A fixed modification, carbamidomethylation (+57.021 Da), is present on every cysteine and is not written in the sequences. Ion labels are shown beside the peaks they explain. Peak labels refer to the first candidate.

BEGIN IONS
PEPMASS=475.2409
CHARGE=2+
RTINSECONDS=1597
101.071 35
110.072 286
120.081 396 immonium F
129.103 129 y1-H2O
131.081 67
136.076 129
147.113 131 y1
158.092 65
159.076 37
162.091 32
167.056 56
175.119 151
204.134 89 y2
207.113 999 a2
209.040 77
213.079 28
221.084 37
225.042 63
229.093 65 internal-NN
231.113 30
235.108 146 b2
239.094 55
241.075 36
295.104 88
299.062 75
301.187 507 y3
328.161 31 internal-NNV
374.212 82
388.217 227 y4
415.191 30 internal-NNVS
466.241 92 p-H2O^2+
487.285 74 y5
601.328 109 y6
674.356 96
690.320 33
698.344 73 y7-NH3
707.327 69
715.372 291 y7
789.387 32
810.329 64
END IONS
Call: SFNNVSPGK (confidence 0.99)
Modifications: none
Chemical formula: C41H64N12O14
Calculated mass: 948.4665 Da
Matched intensity: 66%
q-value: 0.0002

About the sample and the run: Proteolysis was carried out with trypsin. Instrument used: Q Exactive HF. Fragmentation used: HCD.